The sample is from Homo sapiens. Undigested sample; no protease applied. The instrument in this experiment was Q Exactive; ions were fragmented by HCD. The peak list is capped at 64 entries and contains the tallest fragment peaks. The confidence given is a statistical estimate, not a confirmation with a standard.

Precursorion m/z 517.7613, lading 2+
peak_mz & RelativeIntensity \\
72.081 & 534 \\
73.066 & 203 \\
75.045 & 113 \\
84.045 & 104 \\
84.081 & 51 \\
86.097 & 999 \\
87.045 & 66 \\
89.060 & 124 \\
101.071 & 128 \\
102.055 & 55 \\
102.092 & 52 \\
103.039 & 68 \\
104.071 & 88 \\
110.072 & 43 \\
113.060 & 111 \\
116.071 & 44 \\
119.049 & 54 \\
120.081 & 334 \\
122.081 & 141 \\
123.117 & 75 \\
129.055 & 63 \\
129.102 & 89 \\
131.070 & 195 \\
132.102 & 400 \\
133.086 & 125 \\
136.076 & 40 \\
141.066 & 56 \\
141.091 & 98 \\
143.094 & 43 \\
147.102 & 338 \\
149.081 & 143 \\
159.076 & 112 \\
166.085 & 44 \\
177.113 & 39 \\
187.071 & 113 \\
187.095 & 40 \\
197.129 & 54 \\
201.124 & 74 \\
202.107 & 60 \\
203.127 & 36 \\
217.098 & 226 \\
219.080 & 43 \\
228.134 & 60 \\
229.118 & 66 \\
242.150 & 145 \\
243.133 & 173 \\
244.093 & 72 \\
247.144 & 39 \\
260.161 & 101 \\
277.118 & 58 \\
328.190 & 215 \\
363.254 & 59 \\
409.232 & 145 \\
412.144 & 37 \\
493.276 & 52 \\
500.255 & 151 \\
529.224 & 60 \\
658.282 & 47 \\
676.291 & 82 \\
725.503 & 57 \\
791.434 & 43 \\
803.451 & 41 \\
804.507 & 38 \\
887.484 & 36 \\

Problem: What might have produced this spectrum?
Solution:
* GEGADVFVQI	0.99

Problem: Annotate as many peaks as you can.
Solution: 86.097: imm L/I | 72.081: imm V | 132.102: y1 | 120.081: imm F | 243.133: y2-NH3 | 242.150: y2-H2O | 101.071: imm Q | 187.071: b2 | 159.076: a2 | 84.045: imm E-H2O | 260.161: y2 | 676.291: b7 | 244.093: b3 | 228.134: int(VQ) | 529.224: b6 | 102.055: imm E | 658.282: b7-H2O | 791.434: y7 | 247.144: int(VF) | 412.144: b5-H2O

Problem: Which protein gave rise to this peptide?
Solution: Transmembrane and coiled-coil domain-containing protein 4 (TMCO4, Q5TGY1), residues 93 to 102.

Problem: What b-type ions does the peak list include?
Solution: b2, b3, b6 and b7.